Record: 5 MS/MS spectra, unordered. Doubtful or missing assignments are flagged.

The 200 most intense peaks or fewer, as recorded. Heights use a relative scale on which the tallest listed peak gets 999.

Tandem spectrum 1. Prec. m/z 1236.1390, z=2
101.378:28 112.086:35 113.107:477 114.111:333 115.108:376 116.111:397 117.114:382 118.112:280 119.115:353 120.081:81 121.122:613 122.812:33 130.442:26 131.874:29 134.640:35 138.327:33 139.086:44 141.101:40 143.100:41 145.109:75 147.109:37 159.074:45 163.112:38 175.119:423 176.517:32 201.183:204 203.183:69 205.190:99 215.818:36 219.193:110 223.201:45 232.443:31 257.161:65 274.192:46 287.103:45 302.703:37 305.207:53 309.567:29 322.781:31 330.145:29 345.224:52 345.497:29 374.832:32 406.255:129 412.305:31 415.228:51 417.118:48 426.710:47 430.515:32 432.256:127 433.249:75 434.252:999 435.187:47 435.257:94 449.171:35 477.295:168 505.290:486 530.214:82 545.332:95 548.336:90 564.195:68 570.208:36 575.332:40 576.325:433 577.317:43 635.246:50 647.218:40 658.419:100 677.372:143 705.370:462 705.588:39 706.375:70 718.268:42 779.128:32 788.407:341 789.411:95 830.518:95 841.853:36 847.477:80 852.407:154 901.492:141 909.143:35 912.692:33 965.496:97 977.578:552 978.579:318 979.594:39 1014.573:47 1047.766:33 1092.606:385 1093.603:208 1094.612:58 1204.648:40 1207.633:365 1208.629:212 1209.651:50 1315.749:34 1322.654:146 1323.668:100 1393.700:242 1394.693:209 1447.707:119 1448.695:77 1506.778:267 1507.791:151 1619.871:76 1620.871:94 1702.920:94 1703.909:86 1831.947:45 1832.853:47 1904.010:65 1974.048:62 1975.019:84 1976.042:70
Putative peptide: [iTRAQ8plex]-EAAEM[Oxidation]ILADDN[Deamidated]FATIISAVR
ID confidence: high, 99%
Elemental formula: C100[13C]7H175N26[15N]O37S; Intensity explained: 78%
Peak assignments:
112.086: imm(R-17)
113.107: reporter
114.111: reporter
115.108: reporter
116.111: reporter
117.114: reporter
118.112: reporter
119.115: reporter
121.122: reporter
175.119: y1
257.161: y2-17
274.192: y2
345.224: y3
406.255: a1
415.228: y4-17
432.256: y4
434.252: b1
435.187: N[Deamidated]FAT internal
435.257: b1 isotope
477.295: a2
505.290: b2
545.332: y5
548.336: a3
576.325: b3
658.419: y6
677.372: a4
705.370: b4
706.375: b4 isotope
788.407: b5-64
789.411: b5-64 isotope
830.518: y8
852.407: b5
901.492: b6-64
965.496: b6
977.578: y9
978.579: y9 isotope
1014.573: b7-64
1092.606: y10
1093.603: y10 isotope
1094.612: y10 2nd isotope
1207.633: y11
1208.629: y11 isotope
1322.654: y12
1323.668: y12 isotope
1393.700: y13
1394.693: y13 isotope
1506.778: y14
1507.791: y14 isotope
1619.871: y15
1620.871: y15 isotope
1831.947: y17-64

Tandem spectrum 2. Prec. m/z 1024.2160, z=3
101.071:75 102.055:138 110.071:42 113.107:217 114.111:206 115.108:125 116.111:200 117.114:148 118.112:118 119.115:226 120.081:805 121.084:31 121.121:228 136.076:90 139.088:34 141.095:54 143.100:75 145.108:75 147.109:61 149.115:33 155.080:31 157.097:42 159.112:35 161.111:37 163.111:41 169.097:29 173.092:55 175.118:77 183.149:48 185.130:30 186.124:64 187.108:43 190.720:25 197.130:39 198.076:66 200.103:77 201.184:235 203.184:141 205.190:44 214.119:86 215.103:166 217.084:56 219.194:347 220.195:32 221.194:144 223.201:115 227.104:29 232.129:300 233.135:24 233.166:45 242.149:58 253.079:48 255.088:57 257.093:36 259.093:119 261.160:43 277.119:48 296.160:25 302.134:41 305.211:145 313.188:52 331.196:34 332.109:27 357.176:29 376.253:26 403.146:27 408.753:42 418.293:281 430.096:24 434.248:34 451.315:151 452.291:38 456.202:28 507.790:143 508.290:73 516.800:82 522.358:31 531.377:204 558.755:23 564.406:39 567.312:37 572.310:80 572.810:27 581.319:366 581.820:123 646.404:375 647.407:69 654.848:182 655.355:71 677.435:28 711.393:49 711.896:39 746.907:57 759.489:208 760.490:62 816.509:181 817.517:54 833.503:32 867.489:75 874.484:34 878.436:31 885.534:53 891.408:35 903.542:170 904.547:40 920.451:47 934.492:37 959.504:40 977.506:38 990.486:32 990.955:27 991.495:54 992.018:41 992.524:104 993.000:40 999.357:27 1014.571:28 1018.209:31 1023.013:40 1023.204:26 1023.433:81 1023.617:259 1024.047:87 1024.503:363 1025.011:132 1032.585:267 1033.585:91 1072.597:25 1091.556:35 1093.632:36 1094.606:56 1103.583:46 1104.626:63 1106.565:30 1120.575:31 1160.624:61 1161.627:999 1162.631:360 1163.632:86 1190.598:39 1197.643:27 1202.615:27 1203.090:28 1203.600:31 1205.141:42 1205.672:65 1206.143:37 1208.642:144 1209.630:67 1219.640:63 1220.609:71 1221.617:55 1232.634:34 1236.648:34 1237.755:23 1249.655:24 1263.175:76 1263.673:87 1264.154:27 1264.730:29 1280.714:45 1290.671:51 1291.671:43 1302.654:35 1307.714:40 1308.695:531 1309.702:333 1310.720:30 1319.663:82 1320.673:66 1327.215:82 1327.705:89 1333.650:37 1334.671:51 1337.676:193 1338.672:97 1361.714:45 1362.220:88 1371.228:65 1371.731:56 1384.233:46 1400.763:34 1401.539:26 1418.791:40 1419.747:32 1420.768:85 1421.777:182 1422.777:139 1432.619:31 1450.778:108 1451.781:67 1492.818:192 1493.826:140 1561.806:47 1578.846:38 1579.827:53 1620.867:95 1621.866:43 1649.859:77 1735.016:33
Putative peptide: [iTRAQ8plex]-LLDLGSEEFLAQLEN[Deamidated]K[iTRAQ8plex]DQSVNV
ID confidence: medium, 80%
Close rivals: [iTRAQ8plex]-LLDLGSEEFLAQLENK[iTRAQ8plex]DQ[Deamidated]SVNV - very low, 15%
Peak assignments for the leading candidate:
101.071: imm(Q)
102.055: imm(E)
113.107: reporter
114.111: reporter
115.108: reporter
116.111: reporter
117.114: reporter
118.112: reporter
119.115: reporter
121.121: reporter
159.112: SV-28 internal
169.097: SV-18 internal
187.108: SV internal
200.103: AQ internal
214.119: y2-18
215.103: y2-17
232.129: y2
233.135: y2 isotope
233.166: FL-28 internal
242.149: QL internal
259.093: EE internal
261.160: FL internal
277.119: EF internal
305.211: cleaved tag
313.188: y3-18
331.196: y3
403.146: GSEE internal
418.293: b1
531.377: b2
646.404: b3
647.407: b3 isotope
759.489: b4
760.490: b4 isotope
816.509: b5
817.517: b5 isotope
885.534: b6-18
903.542: b6
904.547: b6 isotope
1014.571: b7-18
1018.209: prec-18^3+
1032.585: b7
1033.585: b7 isotope
1161.627: b8
1162.631: b8 isotope
1163.632: b8 2nd isotope
1205.672: b16^2+
1208.642: y8
1263.175: b17^2+
1263.673: b17^2+ isotope
1290.671: b9-18
1291.671: b9-18 isotope
1308.695: b9
1309.702: b9 isotope
1319.663: y9-18
1320.673: y9-18 isotope
1327.215: b18^2+
1337.676: y9
1338.672: y9 isotope
1361.714: b19-18^2+
1362.220: b19-17^2+
1421.777: b10
1422.777: b10 isotope
1450.778: y10
1451.781: y10 isotope
1492.818: b11
1493.826: b11 isotope
1561.806: y11-17
1578.846: y11
1620.867: b12
1621.866: b12 isotope
1649.859: y12

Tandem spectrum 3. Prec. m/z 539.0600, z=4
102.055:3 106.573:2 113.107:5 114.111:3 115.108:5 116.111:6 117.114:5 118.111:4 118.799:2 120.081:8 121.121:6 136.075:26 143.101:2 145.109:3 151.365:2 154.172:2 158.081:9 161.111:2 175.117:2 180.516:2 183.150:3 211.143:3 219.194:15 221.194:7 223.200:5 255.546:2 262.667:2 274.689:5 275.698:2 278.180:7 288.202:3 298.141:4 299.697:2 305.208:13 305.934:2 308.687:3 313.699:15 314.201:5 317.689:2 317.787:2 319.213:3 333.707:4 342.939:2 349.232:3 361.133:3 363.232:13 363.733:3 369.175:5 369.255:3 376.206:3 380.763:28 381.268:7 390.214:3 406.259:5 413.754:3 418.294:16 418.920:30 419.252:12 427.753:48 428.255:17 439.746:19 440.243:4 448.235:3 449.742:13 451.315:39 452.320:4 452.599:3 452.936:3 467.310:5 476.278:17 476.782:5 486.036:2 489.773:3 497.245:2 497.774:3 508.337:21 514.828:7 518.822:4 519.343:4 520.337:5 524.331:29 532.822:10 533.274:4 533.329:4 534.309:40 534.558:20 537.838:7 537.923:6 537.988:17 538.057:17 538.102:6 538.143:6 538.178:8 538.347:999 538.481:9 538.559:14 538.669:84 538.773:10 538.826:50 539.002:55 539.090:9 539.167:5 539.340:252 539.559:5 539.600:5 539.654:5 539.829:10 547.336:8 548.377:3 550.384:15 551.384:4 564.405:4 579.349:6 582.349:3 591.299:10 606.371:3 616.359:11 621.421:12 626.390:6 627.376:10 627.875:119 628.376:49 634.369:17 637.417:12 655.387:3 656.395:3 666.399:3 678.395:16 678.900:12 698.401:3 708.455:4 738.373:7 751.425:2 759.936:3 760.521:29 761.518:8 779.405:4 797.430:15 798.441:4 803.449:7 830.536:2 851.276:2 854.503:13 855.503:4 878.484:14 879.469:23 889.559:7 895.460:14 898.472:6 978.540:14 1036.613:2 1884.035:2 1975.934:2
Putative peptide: [iTRAQ8plex]-LESYTPENRPLPK[iTRAQ8plex] picked at isotope +1
ID confidence: high, 99%
Elemental formula: C83[13C]14H158N24[15N]2O28; Intensity explained: 19%
Peak assignments:
102.055: imm(E)
113.107: reporter
114.111: reporter
115.108: reporter
116.111: reporter
117.114: reporter
118.111: reporter
121.121: reporter
136.075: imm(Y)
183.150: PL-28 internal
211.143: PL internal
274.689: y2^2+
418.294: b1
418.920: y8^3+
419.252: y8^3+ isotope
451.315: y1
452.320: y1 isotope
452.599: y9^3+
452.936: y9^3+ isotope
497.245: PENR internal
514.828: y6^2+
519.343: a2
534.309: prec-18^4+
534.558: prec-17^4+
547.336: b2
548.377: y2
579.349: y7^2+
606.371: a3
616.359: b3-18
627.875: y8^2+
628.376: y8^2+ isotope
634.369: b3
678.395: y9^2+
678.900: y9^2+ isotope
751.425: y10-17^2+
759.936: y10^2+
797.430: b4
803.449: y11^2+
898.472: b5

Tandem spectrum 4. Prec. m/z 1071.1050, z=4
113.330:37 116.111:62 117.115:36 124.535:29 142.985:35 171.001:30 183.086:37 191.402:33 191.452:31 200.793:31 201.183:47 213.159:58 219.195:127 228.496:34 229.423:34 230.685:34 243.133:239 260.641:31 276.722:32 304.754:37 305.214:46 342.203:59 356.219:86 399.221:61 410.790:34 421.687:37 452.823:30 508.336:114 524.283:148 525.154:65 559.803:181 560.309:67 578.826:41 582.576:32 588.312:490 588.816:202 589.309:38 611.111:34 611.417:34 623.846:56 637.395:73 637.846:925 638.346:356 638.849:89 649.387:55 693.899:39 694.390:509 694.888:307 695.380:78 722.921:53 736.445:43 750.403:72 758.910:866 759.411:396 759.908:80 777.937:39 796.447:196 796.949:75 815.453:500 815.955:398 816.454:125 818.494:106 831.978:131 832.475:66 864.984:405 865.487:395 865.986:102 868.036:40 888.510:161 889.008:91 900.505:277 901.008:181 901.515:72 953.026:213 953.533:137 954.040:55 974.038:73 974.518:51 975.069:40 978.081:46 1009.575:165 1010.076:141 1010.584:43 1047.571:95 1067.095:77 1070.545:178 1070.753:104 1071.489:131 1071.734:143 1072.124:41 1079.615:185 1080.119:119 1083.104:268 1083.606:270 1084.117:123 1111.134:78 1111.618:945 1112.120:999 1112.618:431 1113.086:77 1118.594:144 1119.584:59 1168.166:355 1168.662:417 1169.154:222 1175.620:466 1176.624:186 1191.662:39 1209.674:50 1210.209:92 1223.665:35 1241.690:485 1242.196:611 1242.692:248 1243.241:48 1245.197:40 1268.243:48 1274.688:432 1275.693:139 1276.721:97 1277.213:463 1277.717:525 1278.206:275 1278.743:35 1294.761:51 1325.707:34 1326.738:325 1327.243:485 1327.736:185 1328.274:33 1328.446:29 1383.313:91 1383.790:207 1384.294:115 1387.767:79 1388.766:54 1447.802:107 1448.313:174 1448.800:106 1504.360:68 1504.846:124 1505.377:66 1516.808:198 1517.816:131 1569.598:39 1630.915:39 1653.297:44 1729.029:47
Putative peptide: [iTRAQ8plex]-ALDTINDAGVLQ[Deamidated]IVAFIGFLELAFM[Oxidation]K[iTRAQ8plex]EVEGK[iTRAQ8plex]
ID confidence: fairly high, 90%
Elemental formula: C176[13C]21H318N43[15N]3O56S; Intensity explained: 53%
Peak assignments:
116.111: reporter
117.115: reporter
213.159: VL internal
243.133: LQ[Deamidated] internal
305.214: cleaved tag
342.203: VLQ[Deamidated] internal
356.219: LQ[Deamidated]I internal
399.221: GVLQ[Deamidated] internal
508.336: y2
649.387: y6^2+
722.921: y7^2+
736.445: y4
796.447: y8^2+
796.949: y8^2+ isotope
818.494: b5
831.978: y9^2+
832.475: y9^2+ isotope
888.510: y10^2+
889.008: y10^2+ isotope
953.026: y11^2+
953.533: y11^2+ isotope
954.040: y11^2+ 2nd isotope
1009.575: y12^2+
1010.076: y12^2+ isotope
1010.584: y12^2+ 2nd isotope
1047.571: b7
1079.615: y14-64^2+
1080.119: y14-64^2+ isotope
1083.104: y13^2+
1083.606: y13^2+ isotope
1084.117: y13^2+ 2nd isotope
1111.618: y14^2+
1112.120: y14^2+ isotope
1112.618: y14^2+ 2nd isotope
1118.594: b8
1168.166: y15^2+
1168.662: y15^2+ isotope
1169.154: y15^2+ 2nd isotope
1175.620: b9
1176.624: b9 isotope
1241.690: y16^2+
1242.196: y16^2+ isotope
1242.692: y16^2+ 2nd isotope
1274.688: b10
1275.693: b10 isotope
1277.213: y17^2+
1277.717: y17^2+ isotope
1326.738: y18^2+
1327.243: y18^2+ isotope
1327.736: y18^2+ 2nd isotope
1383.313: y19^2+
1387.767: b11
1388.766: b11 isotope
1447.802: y20^2+
1448.313: y20^2+ isotope
1504.360: y21^2+
1516.808: b12
1517.816: b12 isotope

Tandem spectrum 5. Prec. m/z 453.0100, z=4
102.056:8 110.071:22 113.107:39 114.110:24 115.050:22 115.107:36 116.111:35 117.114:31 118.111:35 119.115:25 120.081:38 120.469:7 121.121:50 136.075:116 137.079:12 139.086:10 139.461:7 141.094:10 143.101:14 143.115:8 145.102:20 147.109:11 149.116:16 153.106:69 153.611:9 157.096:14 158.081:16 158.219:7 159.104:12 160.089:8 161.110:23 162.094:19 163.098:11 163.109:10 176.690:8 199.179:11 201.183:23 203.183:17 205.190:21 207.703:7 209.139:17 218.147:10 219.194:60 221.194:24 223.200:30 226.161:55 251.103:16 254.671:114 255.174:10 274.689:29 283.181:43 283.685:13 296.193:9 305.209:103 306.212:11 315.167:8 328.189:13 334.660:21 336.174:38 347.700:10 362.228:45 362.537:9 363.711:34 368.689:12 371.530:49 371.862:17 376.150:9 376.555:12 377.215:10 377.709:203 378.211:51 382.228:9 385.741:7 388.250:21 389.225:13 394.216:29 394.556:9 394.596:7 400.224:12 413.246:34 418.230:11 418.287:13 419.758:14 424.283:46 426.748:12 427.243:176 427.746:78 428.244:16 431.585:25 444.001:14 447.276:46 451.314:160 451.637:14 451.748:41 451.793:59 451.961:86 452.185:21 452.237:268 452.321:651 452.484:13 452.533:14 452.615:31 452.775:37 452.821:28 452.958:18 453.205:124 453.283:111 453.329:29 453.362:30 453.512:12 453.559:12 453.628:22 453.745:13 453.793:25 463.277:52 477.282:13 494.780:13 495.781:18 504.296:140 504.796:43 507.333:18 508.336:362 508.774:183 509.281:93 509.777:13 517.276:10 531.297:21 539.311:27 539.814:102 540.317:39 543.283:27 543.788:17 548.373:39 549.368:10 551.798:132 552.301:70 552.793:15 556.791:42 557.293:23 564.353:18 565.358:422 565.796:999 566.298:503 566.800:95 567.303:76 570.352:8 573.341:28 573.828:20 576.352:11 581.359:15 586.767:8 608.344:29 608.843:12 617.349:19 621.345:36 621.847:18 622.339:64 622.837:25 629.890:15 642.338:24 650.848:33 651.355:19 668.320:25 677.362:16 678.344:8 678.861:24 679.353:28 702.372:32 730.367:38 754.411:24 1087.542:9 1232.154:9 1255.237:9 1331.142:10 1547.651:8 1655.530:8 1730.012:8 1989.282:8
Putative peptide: [iTRAQ8plex]-GTPGHVYNIGGK[iTRAQ8plex] picked at isotope +1
ID confidence: high, 99%
Elemental formula: C67[13C]14H130N22[15N]2O22; Intensity explained: 52%
Peak assignments:
110.071: imm(H)
113.107: reporter
114.110: reporter
115.050: GG internal
115.107: reporter
116.111: reporter
117.114: reporter
118.111: reporter
119.115: reporter
121.121: reporter
136.075: imm(Y)
137.079: imm(Y) isotope
226.161: y1^2+
254.671: y2^2+
255.174: y2^2+ isotope
283.181: y3^2+
283.685: y3^2+ isotope
305.209: cleaved tag
306.212: cleaved tag isotope
362.228: b1
377.709: b5^2+
378.211: b5^2+ isotope
418.230: b6-18^2+
427.243: b6^2+
427.746: b6^2+ isotope
428.244: b6^2+ 2nd isotope
451.314: y1
463.277: b2
508.336: y2
508.774: b7^2+
556.791: b8-18^2+
557.293: b8-18^2+ isotope
565.358: y3
565.796: b8^2+
566.298: b8^2+ isotope
566.800: b8^2+ 2nd isotope
567.303: b8^2+ 3rd isotope
617.349: b4
622.339: b9^2+
622.837: b9^2+ isotope
642.338: b10-17^2+
650.848: b10^2+
651.355: b10^2+ isotope
679.353: b11^2+
754.411: b5

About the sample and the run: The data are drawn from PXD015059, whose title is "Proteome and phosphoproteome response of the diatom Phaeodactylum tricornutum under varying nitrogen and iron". The biological material was derived from Phaeodactylum tricornutum. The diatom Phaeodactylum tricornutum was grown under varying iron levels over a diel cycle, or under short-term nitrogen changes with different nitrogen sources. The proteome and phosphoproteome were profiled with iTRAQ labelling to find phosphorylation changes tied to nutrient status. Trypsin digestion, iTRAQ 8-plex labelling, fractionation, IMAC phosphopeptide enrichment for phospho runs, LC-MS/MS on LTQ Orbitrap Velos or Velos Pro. Proteolysis was carried out with trypsin. Data were collected on LTQ Orbitrap Velos.